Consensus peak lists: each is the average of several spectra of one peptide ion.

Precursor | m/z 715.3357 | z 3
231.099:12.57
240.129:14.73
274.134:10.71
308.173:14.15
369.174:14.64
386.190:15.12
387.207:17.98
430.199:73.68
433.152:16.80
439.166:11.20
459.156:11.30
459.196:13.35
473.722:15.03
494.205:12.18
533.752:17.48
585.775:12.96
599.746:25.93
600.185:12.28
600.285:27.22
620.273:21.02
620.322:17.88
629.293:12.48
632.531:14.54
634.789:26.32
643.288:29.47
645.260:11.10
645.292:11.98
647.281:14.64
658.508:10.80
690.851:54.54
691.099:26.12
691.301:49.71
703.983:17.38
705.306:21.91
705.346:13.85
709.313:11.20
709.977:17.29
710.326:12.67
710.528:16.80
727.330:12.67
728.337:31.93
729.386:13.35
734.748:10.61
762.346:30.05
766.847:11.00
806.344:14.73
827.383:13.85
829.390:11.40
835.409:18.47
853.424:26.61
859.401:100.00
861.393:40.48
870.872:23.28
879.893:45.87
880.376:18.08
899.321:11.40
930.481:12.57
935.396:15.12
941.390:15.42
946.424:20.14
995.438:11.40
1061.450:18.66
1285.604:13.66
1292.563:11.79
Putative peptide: EKQPEQITEDSPAAQC(cam)GQK
Probability correct: 99%
Other candidates: nothing close
Mods: carbamidomethylation on C16
Chemical formula: C87H142N26O35S
Theoretical neutral mass: 2142.9852 Da
Intensity explained: 50%
Backbone bonds with an ion: 10 of 18
Peak annotations:
240.129 b2-H2O
369.174 b3-NH3
386.190 b3
430.199 y8^2+
433.152 int TEDS
459.196 int ITED
473.722 y9^2+
533.752 b9-NH3^2+
620.273 y5
634.789 b11-NH3^2+
643.288 b11^2+
691.301 y6
709.313 parent-H2O^3+
727.330 b13^2+
762.346 y7
766.847 y14^2+
835.409 b7-H2O
853.424 b7
859.401 y8
870.872 y16-H2O^2+
879.893 y16^2+
935.396 b17^2+
946.424 y9
1061.450 y10
1285.604 b11

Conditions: This one is from Zea mays. These are CID spectra.